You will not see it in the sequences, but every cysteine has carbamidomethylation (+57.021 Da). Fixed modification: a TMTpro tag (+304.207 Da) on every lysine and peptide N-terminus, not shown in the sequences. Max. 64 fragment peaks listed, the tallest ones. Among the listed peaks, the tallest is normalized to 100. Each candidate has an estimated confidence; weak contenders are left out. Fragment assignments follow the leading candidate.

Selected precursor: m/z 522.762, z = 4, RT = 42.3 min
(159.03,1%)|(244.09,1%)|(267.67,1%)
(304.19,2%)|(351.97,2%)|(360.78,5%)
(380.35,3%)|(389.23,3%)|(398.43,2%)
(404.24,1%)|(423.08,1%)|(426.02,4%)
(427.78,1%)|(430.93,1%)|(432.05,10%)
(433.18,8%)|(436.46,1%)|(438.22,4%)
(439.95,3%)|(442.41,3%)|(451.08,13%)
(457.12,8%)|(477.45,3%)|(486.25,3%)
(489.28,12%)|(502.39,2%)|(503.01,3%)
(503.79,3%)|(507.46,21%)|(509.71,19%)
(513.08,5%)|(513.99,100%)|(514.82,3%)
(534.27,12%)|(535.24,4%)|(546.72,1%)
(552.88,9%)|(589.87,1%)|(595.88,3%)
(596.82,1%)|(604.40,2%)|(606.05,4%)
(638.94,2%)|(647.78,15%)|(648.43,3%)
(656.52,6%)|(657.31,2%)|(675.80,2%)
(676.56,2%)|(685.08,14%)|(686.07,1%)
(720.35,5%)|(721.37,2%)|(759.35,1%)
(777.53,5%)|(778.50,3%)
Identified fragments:
y5++	360.78
y6++	389.23
b10-H2O+++	432.05
b1	442.41
b11-H2O+++	451.08
b6++	477.45
y9-H2O++	509.71
y4	534.27
y4 isotope	535.24
b13+++	552.88
b9++	606.05
b10-H2O++ or b10-NH3++	647.78
b10++	656.52
b11++	685.08
y5	720.35
y5 isotope	721.37
y6	777.53
y6 isotope	778.50
Best hit: HGM(ox)HAVVGTTGWTEER
ID confidence: secure, 98%
Other possibilities: none
Formula: C83[13C]7H139N25[15N]2O28S | Bond coverage: 7 of 15 | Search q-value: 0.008 | From protein: 4-hydroxy-tetrahydrodipicolinate reductase (dapB, A0A5P2BTD4) | Residues: 71-86 | Observed mass: 2087.019 Da

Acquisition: Sample source (organism): Streptomyces venezuelae. Enzymatic digestion was performed using trypsin. Mass spectrometer Orbitrap Eclipse, fragmentation CID. The fragment scans are low resolution (about ±0.5 m/z).